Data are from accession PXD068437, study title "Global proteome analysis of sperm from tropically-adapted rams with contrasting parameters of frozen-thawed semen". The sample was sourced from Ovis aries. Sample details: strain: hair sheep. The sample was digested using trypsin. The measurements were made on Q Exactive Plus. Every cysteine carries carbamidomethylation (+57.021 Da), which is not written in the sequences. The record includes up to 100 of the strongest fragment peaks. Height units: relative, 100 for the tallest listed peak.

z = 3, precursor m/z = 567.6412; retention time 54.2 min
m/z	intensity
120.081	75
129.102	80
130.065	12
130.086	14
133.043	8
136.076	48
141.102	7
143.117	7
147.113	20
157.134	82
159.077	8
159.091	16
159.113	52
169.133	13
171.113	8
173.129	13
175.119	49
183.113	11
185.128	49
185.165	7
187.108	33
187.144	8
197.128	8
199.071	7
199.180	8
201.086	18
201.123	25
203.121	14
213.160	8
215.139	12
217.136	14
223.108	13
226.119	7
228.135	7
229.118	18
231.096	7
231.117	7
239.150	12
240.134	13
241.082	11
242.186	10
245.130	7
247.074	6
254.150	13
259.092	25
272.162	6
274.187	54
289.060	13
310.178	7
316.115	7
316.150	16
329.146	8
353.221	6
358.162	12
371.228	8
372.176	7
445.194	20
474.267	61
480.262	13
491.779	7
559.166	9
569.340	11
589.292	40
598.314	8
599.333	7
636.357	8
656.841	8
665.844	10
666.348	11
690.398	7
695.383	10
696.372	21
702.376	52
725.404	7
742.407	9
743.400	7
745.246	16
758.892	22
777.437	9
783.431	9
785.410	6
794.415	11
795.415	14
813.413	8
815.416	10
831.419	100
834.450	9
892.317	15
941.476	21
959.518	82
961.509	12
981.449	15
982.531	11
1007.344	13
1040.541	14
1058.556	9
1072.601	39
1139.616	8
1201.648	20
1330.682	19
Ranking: {"LASVEELKEIDAEVR": "99%"}
Elemental formula: C73H125N19O27; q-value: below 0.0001; Source protein: Pyruvate dehydrogenase E1 component subunit alpha (JEQ12_017274, A0A836A3Q5); Location: 327-341; Residues whose order the peaks leave open: A12-E13
Peak annotations: 175.119: y_1, 274.187: y_2, 474.267: y_4, 589.292: y_5, 702.376: y_6, 831.419: y_7, 959.518: y_8, 480.262: y_8²⁺, 1072.601: y_9, 1201.648: y_10, 1330.682: y_11, 665.844: y_11²⁺, 758.892: y_13²⁺, 794.415: y_14²⁺, 185.128: b_2, 272.162: b_3, 371.228: b_4, 742.407: b_7, 813.413: y_7-H2O, 656.841: y_11-H2O²⁺, 785.410: y_14-H2O²⁺, 254.150: b_3-H2O, 353.221: b_4-H2O, 157.134: a_2, 159.077: internal AS, 159.113: internal SV-CO, 187.108: internal SV, 201.086: internal AE, 201.123: internal VE-CO, 229.118: internal VE, 231.096: internal EE-CO, 241.082: internal EE-H2O, 242.186: internal LK, 259.092: internal EE, 316.115: internal DAE, 316.150: internal SVE, 358.162: internal VEE, 372.176: internal EEL, 445.194: internal SVEE, 666.348: y_11²⁺ 13C